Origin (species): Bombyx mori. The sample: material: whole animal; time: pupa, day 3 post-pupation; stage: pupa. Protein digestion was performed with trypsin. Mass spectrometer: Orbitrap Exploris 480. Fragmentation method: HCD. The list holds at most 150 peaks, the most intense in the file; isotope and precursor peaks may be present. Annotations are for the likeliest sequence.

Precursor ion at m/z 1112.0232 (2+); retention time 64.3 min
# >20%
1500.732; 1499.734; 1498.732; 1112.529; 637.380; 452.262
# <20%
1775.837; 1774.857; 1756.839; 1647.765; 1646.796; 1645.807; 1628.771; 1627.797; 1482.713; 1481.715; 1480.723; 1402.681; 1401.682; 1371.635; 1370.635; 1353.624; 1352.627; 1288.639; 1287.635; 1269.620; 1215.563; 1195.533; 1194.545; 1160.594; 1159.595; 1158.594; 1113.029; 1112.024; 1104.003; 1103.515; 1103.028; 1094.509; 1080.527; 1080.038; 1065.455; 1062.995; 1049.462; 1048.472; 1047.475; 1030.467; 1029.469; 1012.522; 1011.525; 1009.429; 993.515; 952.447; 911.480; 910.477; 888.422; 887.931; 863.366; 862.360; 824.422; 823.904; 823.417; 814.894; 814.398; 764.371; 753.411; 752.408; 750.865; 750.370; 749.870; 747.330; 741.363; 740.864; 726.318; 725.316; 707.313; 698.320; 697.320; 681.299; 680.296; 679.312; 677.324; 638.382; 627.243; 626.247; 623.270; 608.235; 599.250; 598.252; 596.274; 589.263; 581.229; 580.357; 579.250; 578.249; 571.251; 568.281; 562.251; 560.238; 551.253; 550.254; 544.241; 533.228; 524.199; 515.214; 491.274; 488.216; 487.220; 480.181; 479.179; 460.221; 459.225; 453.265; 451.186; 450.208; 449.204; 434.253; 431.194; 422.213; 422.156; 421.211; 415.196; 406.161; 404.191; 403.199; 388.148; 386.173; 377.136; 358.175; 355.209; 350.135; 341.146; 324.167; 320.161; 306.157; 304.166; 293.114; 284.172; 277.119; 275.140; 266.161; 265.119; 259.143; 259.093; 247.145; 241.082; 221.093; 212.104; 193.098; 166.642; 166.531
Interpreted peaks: 193.098 is internal-GY-CO; 212.104 is internal-PN; 221.093 is internal-GY; 241.082 is internal-EE-H2O; 259.093 is internal-EE; 265.119 is internal-YE-CO; 266.161 is y_2-H2O+; 277.119 is internal-EF; 284.172 is y_2+; 293.114 is internal-YE; 306.157 is internal-PAH; 320.161 is b_3+; 341.146 is internal-PNE; 350.135 is internal-GYE; 355.209 is y_3+; 388.148 is internal-EEF-H2O; 406.161 is internal-EEF; 421.211 is a_4+; 422.156 is internal-YEE; 422.213 is a_4+ M+1; 431.194 is b_4-H2O+; 434.253 is y_4-H2O+; 449.204 is b_4+; 450.208 is b_4+ M+1; 452.262 is y_4+; 453.265 is y_4+ M+1; 479.179 is internal-GYEE; 480.181 is internal-GYEE M+1; 488.216 is internal-EFPN; 550.254 is a_5+; 560.238 is b_5-H2O+; 578.249 is b_5+; 579.250 is b_5+ M+1; 580.357 is y_5+; 589.263 is internal-PNEFT; 637.380 is y_6+; 638.382 is y_6+ M+1; 697.320 is a_6+; 698.320 is a_6+ M+1; 725.316 is b_6+; 726.318 is b_6+ M+1; 740.864 is y_14-H2O++; 741.363 is y_14-NH3++; 749.870 is y_14++; 750.370 is y_14++ M+1; 750.865 is y_14++ M+2; 752.408 is y_7+; 753.411 is y_7+ M+1; 814.398 is y_15-H2O++; 814.894 is y_15-NH3++; 887.931 is y_16++; 910.477 is y_9+; 911.480 is y_9+ M+1; 952.447 is y_17++; 993.515 is y_10-H2O+; 1011.525 is y_10+; 1012.522 is y_10+ M+1; 1030.467 is b_19-NH3++; 1065.455 is b_9+; 1103.028 is prec-H2O++; 1103.515 is prec-NH3++; 1112.024 is prec++; 1112.529 is prec++ M+1; 1113.029 is prec++ M+2; 1158.594 is y_11+; 1159.595 is y_11+ M+1; 1160.594 is y_11+ M+2; 1269.620 is y_12-H2O+; 1287.635 is y_12+; 1288.639 is y_12+ M+1; 1401.682 is y_13+; 1402.681 is y_13+ M+1; 1480.723 is y_14-H2O+; 1481.715 is y_14-NH3+; 1482.713 is y_14-NH3+ M+1; 1498.732 is y_14+; 1499.734 is y_14+ M+1; 1500.732 is y_14+ M+2; 1627.797 is y_15-H2O+; 1628.771 is y_15-NH3+; 1645.807 is y_15+; 1646.796 is y_15+ M+1; 1756.839 is y_16-H2O+; 1774.857 is y_16+
Assignment: VGYEEFPNEFTSADGKPAHK
Confidence: very high, 99%
Modifications: none
Monoisotopic mass: 2222.0280 Da
Precursor error: +1.7 ppm
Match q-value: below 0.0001
Organism: Bombyx mori
Measured neutral mass: 2222.032 Da
Order not fixed by the main ion series: V1-Y3, S12-A13, H19-K20